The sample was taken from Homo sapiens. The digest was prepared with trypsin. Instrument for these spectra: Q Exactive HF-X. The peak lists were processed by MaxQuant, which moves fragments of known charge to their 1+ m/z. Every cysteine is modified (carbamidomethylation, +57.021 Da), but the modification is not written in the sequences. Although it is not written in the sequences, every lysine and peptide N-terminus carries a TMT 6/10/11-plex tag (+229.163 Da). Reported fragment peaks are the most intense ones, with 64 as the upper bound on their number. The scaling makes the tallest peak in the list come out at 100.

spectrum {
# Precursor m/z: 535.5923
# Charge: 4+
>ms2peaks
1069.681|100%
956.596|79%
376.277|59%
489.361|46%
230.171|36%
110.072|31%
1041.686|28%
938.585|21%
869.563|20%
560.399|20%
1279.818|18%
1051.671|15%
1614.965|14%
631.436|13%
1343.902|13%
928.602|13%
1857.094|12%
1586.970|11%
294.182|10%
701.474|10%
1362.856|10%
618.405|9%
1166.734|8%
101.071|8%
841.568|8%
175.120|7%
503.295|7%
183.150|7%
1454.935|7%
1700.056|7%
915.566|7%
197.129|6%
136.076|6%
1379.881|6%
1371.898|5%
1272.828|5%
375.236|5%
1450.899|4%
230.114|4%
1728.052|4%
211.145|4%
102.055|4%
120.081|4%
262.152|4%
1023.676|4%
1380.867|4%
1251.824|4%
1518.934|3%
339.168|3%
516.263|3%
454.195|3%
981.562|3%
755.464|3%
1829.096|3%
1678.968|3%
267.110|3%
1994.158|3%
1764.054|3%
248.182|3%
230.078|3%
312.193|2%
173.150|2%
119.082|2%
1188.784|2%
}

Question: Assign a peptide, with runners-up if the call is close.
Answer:
1) KNPASLPLTQAALK - 0.99

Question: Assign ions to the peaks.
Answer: b6 1069.681 | b5 956.596 | y1 376.277 | y2 489.361 | intact tag 230.171 | a6 1041.686 | b5-H2O 938.585 | b4 869.563 | y3 560.399 | b8 1279.818 | b6-H2O 1051.671 | y4 631.436 | a5 928.602 | int PLT-H2O 294.182 | b2 701.474 | b9-H2O 1362.856 | b7 1166.734 | immonium Q 101.071 | a4 841.568 | int LP-CO 183.150 | int TQ 230.114 | int LP 211.145 | b9 1380.867 | a8 1251.824 | int PLT 312.193

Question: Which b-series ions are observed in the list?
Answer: b2, b4, b5, b6, b7, b8 and b9.

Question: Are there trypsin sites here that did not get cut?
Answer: Cleavage was missed after K1, for a total of 1.

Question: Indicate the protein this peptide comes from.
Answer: Treacle protein (TCOF1, Q13428), residues 1065 to 1078.